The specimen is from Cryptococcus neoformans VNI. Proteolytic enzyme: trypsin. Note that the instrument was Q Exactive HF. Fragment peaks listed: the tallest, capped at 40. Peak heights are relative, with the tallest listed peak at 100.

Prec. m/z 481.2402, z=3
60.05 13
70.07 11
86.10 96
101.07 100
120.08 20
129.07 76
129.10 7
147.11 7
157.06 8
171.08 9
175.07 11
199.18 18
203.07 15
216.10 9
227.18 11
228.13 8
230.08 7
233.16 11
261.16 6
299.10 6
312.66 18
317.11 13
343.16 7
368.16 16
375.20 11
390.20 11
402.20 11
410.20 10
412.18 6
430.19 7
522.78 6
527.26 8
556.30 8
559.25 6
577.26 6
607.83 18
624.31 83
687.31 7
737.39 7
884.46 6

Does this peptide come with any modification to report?
No, none.

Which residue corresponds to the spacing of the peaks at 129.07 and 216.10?
The two peaks differ by 87.03; this matches serine (S), residue mass 87.03.

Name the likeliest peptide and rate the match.
GASDGGIFIPHNEK
Est. probability: 0.99
Alternatives: none

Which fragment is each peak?
147.11 y1 | 390.20 y3 | 527.26 y4 | 624.31 y5 | 312.66 y5²⁺ | 737.39 y6 | 884.46 y7 | 556.30 y10²⁺ | 129.07 b2 | 216.10 b3 | 129.10 y1-H2O | 687.31 b8-H2O | 101.07 a2 | 175.07 int. SD-CO | 203.07 int. SD | 228.13 int. GGI | 230.08 int. DGG | 233.16 int. IF-CO | 261.16 int. IF | 317.11 int. SDGG | 343.16 int. DGGI | 375.20 int. GGIF | 60.05 S immonium | 70.07 P immonium | 86.10 L/I immonium | 120.08 F immonium

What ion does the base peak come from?
mz=101.07; ion=a2; description=the first 2 residues (GA), charge 1+, minus CO

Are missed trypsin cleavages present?
Missed cleavages: none.

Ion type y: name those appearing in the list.
y1, y3, y4, y5, y6, y7 and y10.

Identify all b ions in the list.
b2 and b3.